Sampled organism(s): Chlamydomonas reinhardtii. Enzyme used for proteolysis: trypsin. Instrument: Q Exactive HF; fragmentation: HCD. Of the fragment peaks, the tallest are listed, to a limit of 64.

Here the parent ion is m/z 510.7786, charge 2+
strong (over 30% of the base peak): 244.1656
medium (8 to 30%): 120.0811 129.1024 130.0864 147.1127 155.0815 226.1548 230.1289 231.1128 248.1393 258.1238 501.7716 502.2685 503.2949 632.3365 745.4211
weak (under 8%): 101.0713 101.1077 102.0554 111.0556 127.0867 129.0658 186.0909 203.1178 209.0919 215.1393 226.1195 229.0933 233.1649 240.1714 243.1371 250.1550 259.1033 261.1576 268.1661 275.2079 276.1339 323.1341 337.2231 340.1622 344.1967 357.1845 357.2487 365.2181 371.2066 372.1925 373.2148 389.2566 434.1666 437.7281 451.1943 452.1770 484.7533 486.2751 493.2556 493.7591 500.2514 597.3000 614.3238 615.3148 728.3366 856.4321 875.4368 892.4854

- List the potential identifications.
  QFLENNKK
Conf.: 99%

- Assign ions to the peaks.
  a1 at 101.07; K immonium at 101.11; E immonium at 102.06; F immonium at 120.08; y1-18 at 129.10; y1-17 at 130.09; y1 at 147.11; a2 at 248.14; b2-18 at 258.12; y2 at 275.21; b2 at 276.13; b3-18 at 371.21; b3-17 at 372.19; y6^2 at 373.21; y3 at 389.26; b7^2 at 437.73; b4-18 at 500.25; precursor-18^2 at 501.77; precursor-17^2 at 502.27; y4 at 503.29; y5-18 at 614.32; y5-17 at 615.31; y5 at 632.34; b6-18 at 728.34; y6 at 745.42; b7-18 at 856.43; y7 at 892.49

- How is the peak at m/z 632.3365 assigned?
  m/z 632.3365 is labelled y5, which refers to the last 5 residues (ENNKK), charge 1+.

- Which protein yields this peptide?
  RIB72 protein (CHLRE_02g091700v5, Q8LKK4), residues 264 to 271.

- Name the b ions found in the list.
  b2 and b7.